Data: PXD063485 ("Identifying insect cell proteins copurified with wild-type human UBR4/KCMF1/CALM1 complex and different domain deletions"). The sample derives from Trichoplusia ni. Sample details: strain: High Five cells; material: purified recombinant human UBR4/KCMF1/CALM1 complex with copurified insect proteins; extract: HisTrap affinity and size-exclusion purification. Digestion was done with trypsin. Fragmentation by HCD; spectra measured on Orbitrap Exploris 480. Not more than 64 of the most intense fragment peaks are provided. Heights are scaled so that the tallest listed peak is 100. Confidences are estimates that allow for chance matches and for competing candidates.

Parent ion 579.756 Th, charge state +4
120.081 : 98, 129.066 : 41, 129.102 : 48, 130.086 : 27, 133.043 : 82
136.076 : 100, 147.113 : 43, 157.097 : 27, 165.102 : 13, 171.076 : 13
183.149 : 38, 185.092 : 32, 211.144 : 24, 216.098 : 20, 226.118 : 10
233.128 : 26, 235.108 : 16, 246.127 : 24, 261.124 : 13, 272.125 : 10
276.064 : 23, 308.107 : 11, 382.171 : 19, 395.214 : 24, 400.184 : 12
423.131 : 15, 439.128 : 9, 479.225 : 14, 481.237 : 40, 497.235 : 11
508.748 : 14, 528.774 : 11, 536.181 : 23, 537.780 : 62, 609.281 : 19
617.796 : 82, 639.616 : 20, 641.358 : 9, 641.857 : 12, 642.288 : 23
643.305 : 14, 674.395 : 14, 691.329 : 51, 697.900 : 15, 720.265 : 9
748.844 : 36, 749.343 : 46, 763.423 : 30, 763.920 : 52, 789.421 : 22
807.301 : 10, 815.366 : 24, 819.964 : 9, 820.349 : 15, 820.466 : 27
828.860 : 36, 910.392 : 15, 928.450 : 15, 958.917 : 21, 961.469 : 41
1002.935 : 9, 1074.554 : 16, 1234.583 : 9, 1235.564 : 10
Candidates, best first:
#1 GASPSPYC[Carbamidomethyl]DFC[Carbamidomethyl]LGDDRENKK [99%]
PTMs: carbamidomethylation on C8 and carbamidomethylation on C11
Calculated monoisotopic mass: 2314.9947 Da
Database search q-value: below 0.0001
Protein's organism: Trichoplusia ni
Observed mass: 2314.995 Da
Peak annotations:
120.081 : 98 immonium F, 129.066 : 41 b2, 129.102 : 48 y1-H2O, 130.086 : 27 y1-NH3, 133.043 : 82 immonium C(cam)
136.076 : 100 immonium Y, 147.113 : 43 y1, 157.097 : 27 internal SP-CO, 165.102 : 13 n/a, 171.076 : 13 n/a
183.149 : 38 n/a, 185.092 : 32 internal SP, 211.144 : 24 n/a, 216.098 : 20 b3, 226.118 : 10 n/a
233.128 : 26 internal PY-CO, 235.108 : 16 n/a, 246.127 : 24 n/a, 261.124 : 13 internal PY, 272.125 : 10 internal SPS
276.064 : 23 internal C[Carbamidomethyl]D, 308.107 : 11 internal FC[Carbamidomethyl], 382.171 : 19 b5-H2O, 395.214 : 24 y6++, 400.184 : 12 b5
423.131 : 15 internal C[Carbamidomethyl]DF, 439.128 : 9 internal YC[Carbamidomethyl]D, 479.225 : 14 b6-H2O, 481.237 : 40 y8++, 497.235 : 11 b6
508.748 : 14 n/a, 528.774 : 11 y9-H2O++, 536.181 : 23 internal PYC[Carbamidomethyl]D, 537.780 : 62 y9++, 609.281 : 19 y10-NH3++
617.796 : 82 y10++, 639.616 : 20 y15+++, 641.358 : 9 n/a, 641.857 : 12 n/a, 642.288 : 23 b7-H2O
643.305 : 14 n/a, 674.395 : 14 y5, 691.329 : 51 y11++, 697.900 : 15 n/a, 720.265 : 9 internal PSPYC[Carbamidomethyl]D
748.844 : 36 y12++, 749.343 : 46 y12++ M+1, 763.423 : 30 n/a, 763.920 : 52 n/a, 789.421 : 22 y6
807.301 : 10 n/a, 815.366 : 24 n/a, 819.964 : 9 n/a, 820.349 : 15 y13-NH3++, 820.466 : 27 n/a
828.860 : 36 y13++, 910.392 : 15 y14++, 928.450 : 15 n/a, 958.917 : 21 y15++, 961.469 : 41 y8
1002.935 : 9 n/a, 1074.554 : 16 y9, 1234.583 : 9 y10, 1235.564 : 10 n/a